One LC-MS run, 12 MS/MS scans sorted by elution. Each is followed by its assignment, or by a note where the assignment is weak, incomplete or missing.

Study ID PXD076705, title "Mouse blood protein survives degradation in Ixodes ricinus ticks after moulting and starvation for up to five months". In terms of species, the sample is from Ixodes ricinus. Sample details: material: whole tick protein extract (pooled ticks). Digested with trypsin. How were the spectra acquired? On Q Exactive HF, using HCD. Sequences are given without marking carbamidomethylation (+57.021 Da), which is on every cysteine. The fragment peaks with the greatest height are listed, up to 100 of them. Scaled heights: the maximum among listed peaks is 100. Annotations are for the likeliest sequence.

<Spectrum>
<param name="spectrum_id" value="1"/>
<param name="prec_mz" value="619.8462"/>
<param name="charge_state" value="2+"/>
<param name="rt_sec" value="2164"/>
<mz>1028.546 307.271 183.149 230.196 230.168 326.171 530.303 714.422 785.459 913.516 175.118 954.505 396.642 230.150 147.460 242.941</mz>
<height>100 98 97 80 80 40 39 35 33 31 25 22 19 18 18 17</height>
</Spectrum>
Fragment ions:
- 175.118: y1+ +R
- 530.303: y5+
- 714.422: y7+ +AI
- 785.459: y8+ +A
- 913.516: y9+ +Q
- 1028.546: y10+ +D
- 326.171: b3+ +PID
- 183.149: a2+
Proposed sequence: PIDQAAIVANAR
Probability: 99%
Chemical formula: C53H91N17O17; Error: -0.0 ppm; Explained intensity: 53%

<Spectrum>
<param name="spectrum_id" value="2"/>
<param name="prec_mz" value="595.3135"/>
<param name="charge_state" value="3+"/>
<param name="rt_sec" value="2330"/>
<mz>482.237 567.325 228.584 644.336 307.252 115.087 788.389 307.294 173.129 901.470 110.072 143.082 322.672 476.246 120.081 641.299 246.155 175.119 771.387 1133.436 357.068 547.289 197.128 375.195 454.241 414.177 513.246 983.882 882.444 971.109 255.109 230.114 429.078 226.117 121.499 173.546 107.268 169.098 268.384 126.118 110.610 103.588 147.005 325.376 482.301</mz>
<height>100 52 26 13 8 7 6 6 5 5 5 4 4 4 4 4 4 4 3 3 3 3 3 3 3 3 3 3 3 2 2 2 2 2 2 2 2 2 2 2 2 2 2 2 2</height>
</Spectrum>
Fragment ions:
- 175.119: y1+ +R
- 246.155: y2+ +A
- 375.195: y3+ +E
- 476.246: y4+ +T
- 547.289: y5+ +A
- 644.336: y6+ +P
- 322.672: y6++
- 788.389: y8+ +GS
- 901.470: y9+ +L
- 771.387: y14++
- 143.082: b2+ +AA
- 882.444: b8+
- 230.114: y4-NH3++
- 115.087: a2+
- 414.177: int FEH
- 513.246: int VFEH
- 110.072: imm H
- 120.081: imm F
Proposed sequence: AAVFEHVQLGSPATEAR picked at isotope +1
Probability: 99%
Chemical formula: C78H123N23O25; Explained intensity: 25%

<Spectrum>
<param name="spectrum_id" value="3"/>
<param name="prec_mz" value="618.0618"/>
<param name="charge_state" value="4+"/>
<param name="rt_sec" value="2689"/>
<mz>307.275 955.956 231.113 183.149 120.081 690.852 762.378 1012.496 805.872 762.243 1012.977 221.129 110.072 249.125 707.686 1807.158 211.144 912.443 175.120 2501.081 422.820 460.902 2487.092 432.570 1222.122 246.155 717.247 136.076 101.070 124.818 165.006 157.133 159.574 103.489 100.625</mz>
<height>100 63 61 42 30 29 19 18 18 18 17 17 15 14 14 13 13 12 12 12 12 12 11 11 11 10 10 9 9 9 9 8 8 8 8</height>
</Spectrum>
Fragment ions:
- 175.120: y1+ +R
- 246.155: y2+ +A
- 690.852: y12++
- 460.902: y12+++
- 805.872: y14++ +DD
- 912.443: y16++ +NV
- 955.956: y17++ +S
- 1012.496: y18++ +L
- 707.686: y19+++ +P
- 249.125: b2+ +FT
- 231.113: b2-H2O+
- 221.129: a2+
- 183.149: int PL-CO
- 211.144: int PL
- 110.072: imm H
- 120.081: imm F
Proposed sequence: FTVPLSNVDDLREGDNAHLEAR picked at isotope +1
Probability: 90%
Chemical formula: C105H166N32O37; Explained intensity: 56%

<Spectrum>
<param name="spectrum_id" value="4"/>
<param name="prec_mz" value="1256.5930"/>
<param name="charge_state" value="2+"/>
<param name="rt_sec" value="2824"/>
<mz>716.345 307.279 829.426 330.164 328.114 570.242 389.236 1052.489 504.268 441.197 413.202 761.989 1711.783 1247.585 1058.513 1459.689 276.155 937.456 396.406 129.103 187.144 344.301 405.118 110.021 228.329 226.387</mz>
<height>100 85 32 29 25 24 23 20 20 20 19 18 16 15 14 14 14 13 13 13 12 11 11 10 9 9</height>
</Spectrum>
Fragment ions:
- 276.155: y2+ +EK
- 389.236: y3+ +L
- 504.268: y4+ +D
- 716.345: y6+ +PD
- 829.426: y7+ +L
- 1459.689: y13+
- 1711.783: y15+ +HD
- 330.164: b3+ +TLD
- 937.456: b8+
- 1052.489: b9+ +D
- 129.103: y1-H2O+
- 187.144: a2+
- 1247.585: prec-NH3++
- 328.114: int PDD
- 441.197: int LPDD
- 570.242: int PDDLE
Proposed sequence: TLDLEEVHDANTDTQLPDDLEK picked at isotope +1
Probability: 90%
Chemical formula: C105H167N27O44; Explained intensity: 66%

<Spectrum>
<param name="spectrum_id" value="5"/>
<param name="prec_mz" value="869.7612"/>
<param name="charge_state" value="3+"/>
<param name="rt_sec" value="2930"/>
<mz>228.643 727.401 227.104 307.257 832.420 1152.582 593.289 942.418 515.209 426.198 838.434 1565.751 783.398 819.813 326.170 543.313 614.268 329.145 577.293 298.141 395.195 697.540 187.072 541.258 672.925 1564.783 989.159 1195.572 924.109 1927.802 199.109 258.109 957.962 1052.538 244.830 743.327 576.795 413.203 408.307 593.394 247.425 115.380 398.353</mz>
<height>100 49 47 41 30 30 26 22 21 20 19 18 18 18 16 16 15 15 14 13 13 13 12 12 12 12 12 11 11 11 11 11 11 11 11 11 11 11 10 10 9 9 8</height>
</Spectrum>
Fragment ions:
- 543.313: y5+
- 727.401: y7+ +PS
- 1152.582: y11+
- 576.795: y11++
- 1564.783: y15+
- 832.420: y16++ +V
- 187.072: b2+ +DA
- 515.209: b5+ +EQA
- 614.268: b6+ +V
- 743.327: b7+ +E
- 942.418: b9+ +QA
- 838.434: y8-NH3+
- 298.141: int PAE
- 326.170: int VPE
- 329.145: int AEQ
- 413.203: int PEVS
- 426.198: int PAEQ
- 577.293: y11++ M+1
Proposed sequence: DAEQAVEQAVPEVSPAEQPSPVAEK picked at isotope +2
Probability: 90%
Chemical formula: C111H177N29O43; Explained intensity: 42%

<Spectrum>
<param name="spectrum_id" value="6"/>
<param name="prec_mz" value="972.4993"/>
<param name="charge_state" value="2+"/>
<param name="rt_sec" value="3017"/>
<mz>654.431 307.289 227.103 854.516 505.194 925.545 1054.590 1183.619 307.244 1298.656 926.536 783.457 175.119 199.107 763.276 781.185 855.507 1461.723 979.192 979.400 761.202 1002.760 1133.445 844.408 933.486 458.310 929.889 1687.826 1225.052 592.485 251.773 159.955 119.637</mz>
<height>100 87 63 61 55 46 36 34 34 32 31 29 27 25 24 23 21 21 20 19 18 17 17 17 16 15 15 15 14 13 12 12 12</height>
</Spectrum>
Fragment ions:
- 175.119: y1+ +R
- 458.310: y4+ +GLI
- 654.431: y6+ +PV
- 854.516: y8+ +AE
- 925.545: y9+ +A
- 1054.590: y10+ +E
- 1183.619: y11+ +E
- 1298.656: y12+ +D
- 1461.723: y13+ +Y
- 1687.826: y15+ +PE
- 844.408: y15++
- 199.107: int PE-CO
- 227.103: int PE
- 505.194: int PEYD
- 763.276: int PEYDEE
Proposed sequence: AALPEYDEEAAEPVGLIR picked at isotope +1
Probability: 90%
Chemical formula: C86H135N21O30; Explained intensity: 58%

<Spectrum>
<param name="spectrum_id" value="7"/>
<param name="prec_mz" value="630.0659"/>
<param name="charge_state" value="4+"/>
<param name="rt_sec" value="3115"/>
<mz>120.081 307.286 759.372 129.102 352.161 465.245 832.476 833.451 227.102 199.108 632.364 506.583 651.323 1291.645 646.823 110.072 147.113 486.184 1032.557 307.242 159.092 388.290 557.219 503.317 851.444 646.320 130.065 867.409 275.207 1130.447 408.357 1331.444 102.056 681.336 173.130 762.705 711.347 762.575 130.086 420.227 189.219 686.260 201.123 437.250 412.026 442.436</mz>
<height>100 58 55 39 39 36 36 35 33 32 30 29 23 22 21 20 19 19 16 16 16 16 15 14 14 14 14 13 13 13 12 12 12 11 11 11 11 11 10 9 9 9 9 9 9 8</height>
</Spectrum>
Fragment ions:
- 147.113: y1+ +K
- 275.207: y2+ +K
- 388.290: y3+ +L
- 503.317: y4+ +D
- 632.364: y5+ +E
- 832.476: y7+ +SL
- 1032.557: y9+ +AE
- 1291.645: y12+ +SGD
- 646.320: y12++
- 759.372: y14++ +PE
- 506.583: y14+++
- 352.161: b3+ +VDH
- 465.245: b4+ +L
- 651.323: b5+ +W
- 851.444: b7+ +LS
- 129.102: y1-H2O+
- 130.086: y1-NH3+
- 867.409: y16-H2O++
- 437.250: a4+
- 173.130: int LS-CO
- 199.108: int PE-CO
- 201.123: int LS
- 227.102: int PE
- 486.184: int PESGD
- 557.219: int PESGDA
- 102.056: imm E
- 110.072: imm H
- 120.081: imm F
- 159.092: imm W
- 646.823: y12++ M+1
Proposed sequence: VDHLWLSFPESGDAESLEDLKK picked at isotope +2
Probability: 99%
Chemical formula: C113H171N27O38; Explained intensity: 75%

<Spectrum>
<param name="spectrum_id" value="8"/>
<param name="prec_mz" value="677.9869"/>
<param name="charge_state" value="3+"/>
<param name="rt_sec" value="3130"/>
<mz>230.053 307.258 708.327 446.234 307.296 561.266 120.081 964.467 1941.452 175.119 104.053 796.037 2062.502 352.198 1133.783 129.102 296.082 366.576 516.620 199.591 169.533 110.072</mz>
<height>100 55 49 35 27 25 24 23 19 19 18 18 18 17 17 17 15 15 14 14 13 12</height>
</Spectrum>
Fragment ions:
- 175.119: y1+ +R
- 446.234: y4+ +AAE
- 561.266: y5+ +D
- 708.327: y6+ +F
- 352.198: b3+ +TLH
- 964.467: b9+
- 104.053: imm M
- 110.072: imm H
- 120.081: imm F
Proposed sequence: TLHLPSGEEMDIFDAAER picked at isotope +1
Probability: 90%
Chemical formula: C87H135N23O31S; Explained intensity: 39%

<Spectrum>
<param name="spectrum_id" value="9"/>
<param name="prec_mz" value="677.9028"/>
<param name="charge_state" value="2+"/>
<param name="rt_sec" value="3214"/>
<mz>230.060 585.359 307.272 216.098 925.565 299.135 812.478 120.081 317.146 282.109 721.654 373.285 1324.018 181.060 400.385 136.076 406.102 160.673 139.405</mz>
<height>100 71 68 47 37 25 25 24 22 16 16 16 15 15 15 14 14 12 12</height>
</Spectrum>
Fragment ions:
- 585.359: y5+
- 812.478: y7+ +NL
- 925.565: y8+ +I
- 216.098: b2+ +SQ
- 317.146: b3+ +T
- 299.135: b3-H2O+
Proposed sequence: SQTIINLPIDLK
Probability: 90%
Chemical formula: C61H107N15O19; Error: +3.2 ppm; Explained intensity: 40%

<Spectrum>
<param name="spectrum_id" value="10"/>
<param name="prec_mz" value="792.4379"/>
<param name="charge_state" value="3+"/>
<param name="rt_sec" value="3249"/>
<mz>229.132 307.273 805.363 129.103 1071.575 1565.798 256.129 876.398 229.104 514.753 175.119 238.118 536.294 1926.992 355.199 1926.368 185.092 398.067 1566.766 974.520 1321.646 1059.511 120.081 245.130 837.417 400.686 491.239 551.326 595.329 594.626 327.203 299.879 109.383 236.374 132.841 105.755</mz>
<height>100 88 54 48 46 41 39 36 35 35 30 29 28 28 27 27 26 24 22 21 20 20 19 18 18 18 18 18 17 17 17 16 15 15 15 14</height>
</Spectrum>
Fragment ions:
- 175.119: y1+ +R
- 974.520: y9+
- 1071.575: y10+ +P
- 536.294: y10++
- 1565.798: y14+
- 185.092: b2+ +PS
- 256.129: b3+ +A
- 355.199: b4+ +V
- 238.118: b3-H2O+
- 327.203: a4+
- 120.081: imm F
Proposed sequence: PSAVLTLKPFYSPSGNSLLIDR
Probability: 90%
Chemical formula: C109H175N27O32; Error: +0.9 ppm; Explained intensity: 31%

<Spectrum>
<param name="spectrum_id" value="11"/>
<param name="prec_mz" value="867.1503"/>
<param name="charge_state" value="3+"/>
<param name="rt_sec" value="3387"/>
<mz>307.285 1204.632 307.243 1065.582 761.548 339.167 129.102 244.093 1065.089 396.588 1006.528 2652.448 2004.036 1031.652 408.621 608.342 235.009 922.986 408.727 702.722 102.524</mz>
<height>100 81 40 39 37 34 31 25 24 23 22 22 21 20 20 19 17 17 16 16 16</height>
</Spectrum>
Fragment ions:
- 608.342: y6+
- 1006.528: y10+
- 1204.632: y12+ +PT
- 1065.089: y22++
- 244.093: b3+ +EGG
- 129.102: y1-H2O+
- 339.167: b4-H2O+
- 1065.582: y22++ M+1
Proposed sequence: EGGLLALTGAQAALKPTPGMIGYGLAK picked at isotope +1
Probability: 60%

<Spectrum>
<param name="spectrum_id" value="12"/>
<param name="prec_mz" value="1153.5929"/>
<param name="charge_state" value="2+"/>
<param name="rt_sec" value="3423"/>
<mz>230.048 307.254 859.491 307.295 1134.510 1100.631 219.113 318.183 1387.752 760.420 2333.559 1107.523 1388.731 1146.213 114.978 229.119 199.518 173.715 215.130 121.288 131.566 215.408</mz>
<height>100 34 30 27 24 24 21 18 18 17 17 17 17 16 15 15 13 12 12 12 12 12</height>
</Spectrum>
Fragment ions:
- 760.420: y8+
- 859.491: y9+ +V
- 1100.631: y12+ +AAV
- 1387.752: y15+ +GTE
- 219.113: b2+ +AF
- 318.183: b3+ +V
Proposed sequence: AFVEVNEEGTEAAVVSGVIGATR picked at isotope +1
Probability: 90%
Chemical formula: C99H161N27O36; Explained intensity: 26%